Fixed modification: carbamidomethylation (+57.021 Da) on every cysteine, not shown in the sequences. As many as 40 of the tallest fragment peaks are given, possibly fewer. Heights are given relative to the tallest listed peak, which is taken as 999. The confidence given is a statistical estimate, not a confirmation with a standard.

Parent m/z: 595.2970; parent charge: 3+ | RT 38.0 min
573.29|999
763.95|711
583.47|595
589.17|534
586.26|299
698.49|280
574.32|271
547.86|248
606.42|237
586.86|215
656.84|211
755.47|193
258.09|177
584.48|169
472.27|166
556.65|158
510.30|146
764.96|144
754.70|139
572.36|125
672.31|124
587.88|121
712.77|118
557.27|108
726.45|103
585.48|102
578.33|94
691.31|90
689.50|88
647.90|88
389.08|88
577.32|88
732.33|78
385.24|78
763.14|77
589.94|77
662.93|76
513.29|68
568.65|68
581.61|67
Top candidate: AWMAEK(+8)DANSVTSSLR(+10)
Est. probability: 0.99
Other possibilities: none
Mods: a heavy SILAC label on K6 and a heavy SILAC label on R16; Precursor error: +0.1 ppm; Intensity explained: 59%; Bond coverage: 9 of 15; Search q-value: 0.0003; Observed mass: 1782.869 Da; Order taken from the database: A1-W2, K6-N9, S14-R16
Fragment matches: b(2) = 258.09; y(3) = 385.24; b(3) = 389.08; y(4) = 472.27; b(9)²⁺ = 513.29; b(10)-H2O²⁺ = 547.86; b(10)²⁺ = 556.65; y(5) = 573.29; y(5) M+1 = 574.32; b(5) = 589.17; b(11)²⁺ = 606.42; b(12)-H2O²⁺ = 647.90; b(12)²⁺ = 656.84; y(12)²⁺ = 662.93; y(6) = 672.31; b(13)-H2O²⁺ = 691.31; y(13)²⁺ = 698.49; y(14)²⁺ = 763.95

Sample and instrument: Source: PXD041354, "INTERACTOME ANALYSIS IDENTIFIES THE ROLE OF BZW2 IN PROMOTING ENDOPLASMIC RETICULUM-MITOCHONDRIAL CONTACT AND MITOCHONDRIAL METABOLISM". Sampled organism(s): Homo sapiens. Sample conditions: strain: HEK293; material: cells; genotype: stable BZW2 expression; extract: anti-FLAG immunoprecipitation. Protease for the digest: trypsin. Spectra from Orbitrap Fusion, fragmentation method CID. Fragment masses are of low resolution, good to about 0.5 m/z.